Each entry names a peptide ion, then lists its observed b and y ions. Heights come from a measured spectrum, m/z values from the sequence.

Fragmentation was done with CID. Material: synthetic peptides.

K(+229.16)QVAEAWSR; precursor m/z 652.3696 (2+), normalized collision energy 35
262.151(4) (y2)
324.659(2) (y5^2)
328.718(3) (b4^2)
393.240(3) (b5^2)
428.758(5) (b6^2)
448.230(6) (y3)
473.741(3) (y8^2)
486.324(28) (b2)
519.267(100) (y4)
521.798(6) (b7^2)
565.314(7) (b8^2)
585.392(28) (b3)
656.429(13) (b4)
719.347(15) (y6)
785.472(96) (b5)
818.416(17) (y7)
856.509(61) (b6)
946.474(4) (y8)
1042.588(19) (b7)
1129.620(20) (b8)

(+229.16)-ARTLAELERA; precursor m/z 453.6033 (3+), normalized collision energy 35
229.158(20) (b2^2)
246.156(15) (y2)
371.742(5) (b5^2)
375.199(15) (y3)
401.227(10) (y7^2)
436.264(55) (b6^2)
488.283(25) (y4)
492.806(30) (b7^2)
529.801(5) (y9^2)
557.327(100) (b8^2)
617.325(20) (y5)
688.362(20) (y6)

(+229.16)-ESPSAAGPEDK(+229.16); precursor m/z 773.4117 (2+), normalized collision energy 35
359.213(39) (b1)
376.276(93) (y1)
446.245(49) (b2)
491.303(20) (y2)
502.267(1) (y8^2)
543.298(4) (b3)
594.309(3) (y10^2)
620.345(3) (y3)
630.330(14) (b4)
701.367(49) (b5)
717.398(22) (y4)
829.425(14) (b7)
845.457(28) (y6)
916.494(13) (y7)
926.478(1) (b8)
1003.526(16) (y8)
1055.521(19) (b9)
1100.578(49) (y9)
1170.548(100) (b10)
1187.611(32) (y10)

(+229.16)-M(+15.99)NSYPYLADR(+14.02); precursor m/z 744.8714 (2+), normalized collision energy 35
304.162(3) (y2)
326.177(5) (y5^2)
374.703(6) (y6^2)
375.199(15) (y3)
377.206(15) (b1)
456.235(1) (y7^2)
488.283(15) (y4)
491.249(9) (b2)
499.751(48) (y8^2)
578.281(19) (b3)
651.346(8) (y5)
748.399(11) (y6)
838.397(5) (b5)
911.462(19) (y7)
998.494(20) (y8)
1001.460(12) (b6)
1112.537(30) (y9)
1114.544(11) (b7)
1185.581(11) (b8)
1300.608(100) (b9)

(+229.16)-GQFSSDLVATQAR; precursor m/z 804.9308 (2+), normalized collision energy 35
287.192(5) (b1)
374.215(2) (y3)
415.250(17) (b2)
475.262(5) (y4)
546.299(14) (y5)
562.319(10) (b3)
645.368(7) (y6)
649.351(9) (b4)
736.383(4) (b5)
758.452(100) (y7)
851.410(100) (b6)
873.479(6) (y8)
960.511(10) (y9)
964.494(23) (b7)
1047.543(21) (y10)
1063.562(34) (b8)
1134.599(18) (b9)
1194.611(17) (y11)
1235.647(6) (b10)
1322.670(5) (y12)
1363.706(5) (b11)
1434.743(10) (b12)

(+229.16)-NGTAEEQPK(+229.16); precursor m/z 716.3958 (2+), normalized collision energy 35
344.213(13) (b1)
376.276(24) (y1)
401.235(7) (b2)
430.240(2) (y5^2)
465.758(3) (y6^2)
473.328(100) (y2)
502.282(18) (b3)
516.282(4) (y7^2)
573.319(14) (b4)
601.387(48) (y3)
702.362(43) (b5)
730.430(16) (y4)
831.405(54) (b6)
859.472(12) (y5)
930.509(14) (y6)
959.463(64) (b7)
1031.557(6) (y7)
1056.516(2) (b8)
1088.578(17) (y8)

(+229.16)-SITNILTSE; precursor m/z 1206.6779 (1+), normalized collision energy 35
430.286(8) (b2)
531.334(9) (b3)
645.377(49) (b4)
676.351(4) (y6)
758.461(86) (b5)
871.545(100) (b6)
972.593(69) (b7)
1059.625(24) (b8)

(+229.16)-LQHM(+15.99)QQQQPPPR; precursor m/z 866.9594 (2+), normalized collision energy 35
272.172(3) (y2)
343.254(21) (b1)
369.224(10) (y3)
466.277(100) (y4)
471.313(30) (b2)
570.295(2) (b7^2)
594.336(9) (y5)
608.372(27) (b3)
631.807(5) (y10^2)
634.324(2) (b8^2)
682.851(2) (b9^2)
695.836(3) (y11^2)
722.394(14) (y6)
731.377(1) (b10^2)
755.407(11) (b4)
850.453(18) (y7)
883.466(2) (b5)
978.512(18) (y8)
1011.524(4) (b6)
1125.547(15) (y9)
1139.583(11) (b7)
1262.606(17) (y10)
1267.641(60) (b8)
1364.694(5) (b9)
1390.664(12) (y11)
1558.800(1) (b11)

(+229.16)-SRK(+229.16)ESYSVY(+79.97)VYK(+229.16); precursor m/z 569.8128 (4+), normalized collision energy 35
270.173(4) (y2^2)
277.525(1) (b3^3)
320.539(10) (b4^3)
349.550(8) (b5^3)
376.276(47) (y1)
403.905(60) (b6^3)
415.784(3) (b3^2)
432.915(92) (b7^3)
441.222(1) (y4^2)
465.938(67) (b8^3)
473.303(3) (b2)
480.306(7) (b4^2)
490.756(3) (y5^2)
523.822(5) (b5^2)
534.272(9) (y6^2)
539.339(71) (y2)
546.948(100) (b9^3)
579.971(19) (b10^3)
601.983(2) (y10^3)
605.353(9) (b6^2)
615.804(1) (y7^2)
634.325(10) (b11^3)
638.407(26) (y3)
648.869(11) (b7^2)
654.016(6) (y11^3)
698.403(11) (b8^2)
819.918(14) (b9^2)
869.453(9) (b10^2)
881.437(22) (y4)
980.506(16) (y5)
1067.538(6) (y6)

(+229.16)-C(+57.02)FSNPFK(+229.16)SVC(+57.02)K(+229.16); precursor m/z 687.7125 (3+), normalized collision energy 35
361.707(13) (y4^2)
376.276(43) (y1)
390.201(22) (b1)
536.306(52) (y2)
537.269(29) (b2)
540.336(24) (y5^2)
613.870(10) (y6^2)
624.301(22) (b3)
635.375(35) (y3)
662.397(70) (y7^2)
670.365(100) (b7^2)
713.881(35) (b8^2)
719.418(23) (y8^2)
722.407(69) (y4)
738.344(64) (b4)
762.934(61) (y9^2)
835.397(4) (b5)
836.468(68) (y10^2)
843.431(23) (b10^2)
982.465(13) (b6)
1079.665(11) (y5)
1226.733(2) (y6)
1323.786(5) (y7)
1339.723(3) (b7)
1437.829(1) (y8)
1525.824(2) (b9)

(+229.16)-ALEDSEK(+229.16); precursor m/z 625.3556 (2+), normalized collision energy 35
301.207(17) (b1)
376.276(32) (y1)
414.291(11) (b2)
505.318(10) (y2)
543.334(22) (b3)
592.350(100) (y3)
658.361(91) (b4)
707.377(21) (y4)
745.393(6) (b5)
836.420(18) (y5)
874.436(21) (b6)
949.504(26) (y6)

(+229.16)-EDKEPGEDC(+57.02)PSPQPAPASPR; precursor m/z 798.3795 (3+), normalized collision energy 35
272.172(4) (y2)
359.204(11) (y3)
414.719(2) (b5^2)
430.241(2) (y4)
443.229(2) (b6^2)
460.751(30) (y9^2)
504.267(7) (y10^2)
507.751(5) (b7^2)
527.294(64) (y5)
552.793(36) (y11^2)
565.264(11) (b8^2)
598.331(7) (y6)
602.335(7) (b3)
632.809(14) (y12^2)
645.279(70) (b9^2)
690.322(9) (y13^2)
693.806(9) (b10^2)
695.383(100) (y7)
731.377(25) (b4)
737.322(41) (b11^2)
754.844(36) (y14^2)
783.354(14) (y15^2)
785.848(32) (b12^2)
823.442(7) (y8)
828.430(5) (b5)
831.881(30) (y16^2)
849.878(50) (b13^2)
885.452(5) (b6)
896.402(4) (y17^2)
898.404(4) (b14^2)
920.495(52) (y9)
933.922(64) (b15^2)
982.449(4) (b16^2)
1007.527(4) (y10)
1014.494(11) (b7)
1017.967(23) (b17^2)
1061.483(9) (b18^2)
1104.580(30) (y11)
1110.010(7) (b19^2)
1129.521(9) (b8)
1289.552(21) (b9)
1473.636(9) (b11)

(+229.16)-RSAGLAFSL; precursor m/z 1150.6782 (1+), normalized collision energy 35
386.271(29) (b1)
473.303(11) (b2)
544.340(12) (b3)
601.362(12) (b4)
607.345(1) (y6)
714.446(22) (b5)
765.414(2) (y8)
785.483(27) (b6)
932.552(51) (b7)
1019.584(100) (b8)

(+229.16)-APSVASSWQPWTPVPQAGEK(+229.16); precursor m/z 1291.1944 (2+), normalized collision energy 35
376.276(7) (y1)
505.318(1) (y2)
562.340(10) (y3)
584.361(5) (b4)
633.377(5) (y4)
655.398(11) (b5)
719.898(4) (y11^2)
742.430(10) (b6)
761.435(2) (y5)
829.462(9) (b7)
858.488(96) (y6)
876.967(4) (y13^2)
920.483(2) (y14^2)
957.557(12) (y7)
1015.541(14) (b8)
1054.609(64) (y8)
1092.568(6) (y18^2)
1141.094(10) (y19^2)
1143.600(100) (b9)
1155.657(18) (y9)
1240.652(9) (b10)
1341.736(5) (y10)
1426.732(13) (b11)
1438.789(74) (y11)
1527.779(37) (b12)
1566.848(3) (y12)
1624.832(1) (b13)
1723.901(34) (b14)
1752.927(6) (y13)
1820.953(3) (b15)
1839.959(6) (y14)
1926.991(2) (y15)
1949.012(3) (b16)